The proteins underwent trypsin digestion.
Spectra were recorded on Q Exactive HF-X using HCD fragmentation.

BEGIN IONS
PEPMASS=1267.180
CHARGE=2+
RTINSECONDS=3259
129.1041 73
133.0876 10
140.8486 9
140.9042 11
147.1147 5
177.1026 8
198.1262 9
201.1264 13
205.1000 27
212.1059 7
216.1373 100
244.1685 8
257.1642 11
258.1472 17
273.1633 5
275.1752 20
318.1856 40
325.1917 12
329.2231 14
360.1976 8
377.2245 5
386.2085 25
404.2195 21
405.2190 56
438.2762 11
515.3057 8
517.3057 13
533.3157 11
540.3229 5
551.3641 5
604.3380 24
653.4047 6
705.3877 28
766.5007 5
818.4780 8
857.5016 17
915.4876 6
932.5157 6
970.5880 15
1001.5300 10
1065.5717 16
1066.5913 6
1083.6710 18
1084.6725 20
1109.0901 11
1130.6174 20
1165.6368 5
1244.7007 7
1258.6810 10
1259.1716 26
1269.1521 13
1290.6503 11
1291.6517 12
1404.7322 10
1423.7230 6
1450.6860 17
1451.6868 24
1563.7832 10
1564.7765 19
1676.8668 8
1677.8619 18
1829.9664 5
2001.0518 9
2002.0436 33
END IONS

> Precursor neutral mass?
Take the m/z, subtract 1.00728, multiply what remains by 2, and you get 2532.345 Da.

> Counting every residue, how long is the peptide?
Peptide length = 22 residues.

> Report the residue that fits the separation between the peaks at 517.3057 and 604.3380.
Gap 87.0323: serine (S), residue mass 87.0320.

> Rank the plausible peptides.
GFLSKPNILIC(+57.02)C(+57.02)PTNITSIEQK
Reliability: firm
Runners-up: none

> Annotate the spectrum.
147.1147 is y1, 275.1752 is y2, 404.2195 is y3, 517.3057 is y4, 604.3380 is y5, 705.3877 is y6, 818.4780 is y7, 932.5157 is y8, 1130.6174 is y10, 1290.6503 is y11, 1450.6860 is y12, 1563.7832 is y13, 1676.8668 is y14, 2001.0518 is y17, 205.1000 is b2, 318.1856 is b3, 405.2190 is b4, 533.3157 is b5, 857.5016 is b8, 970.5880 is b9, 1083.6710 is b10, 1065.5717 is b19++, 129.1041 is y1-H2O, 257.1642 is y2-H2O, 258.1472 is y2-NH3, 386.2085 is y3-H2O, 915.4876 is y8-NH3, 515.3057 is b5-H2O, 177.1026 is a2, 377.2245 is a4, 198.1262 is SK-H2O internal, 201.1264 is LS internal, 212.1059 is PN internal, 216.1373 is SK internal, 325.1917 is PNI internal, 329.2231 is LSK internal, 438.2762 is PNIL internal, 551.3641 is PNILI internal, 1084.6725 is b10 iso1, 1291.6517 is y11 iso1, 1451.6868 is y12 iso1, 1564.7765 is y13 iso1

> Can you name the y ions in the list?
y1, y2, y3, y4, y5, y6, y7, y8, y10, y11, y12, y13, y14 and y17.

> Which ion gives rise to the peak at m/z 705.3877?
m/z 705.3877 is assigned as y6, that is, the last 6 residues (TSIEQK), charge 1+.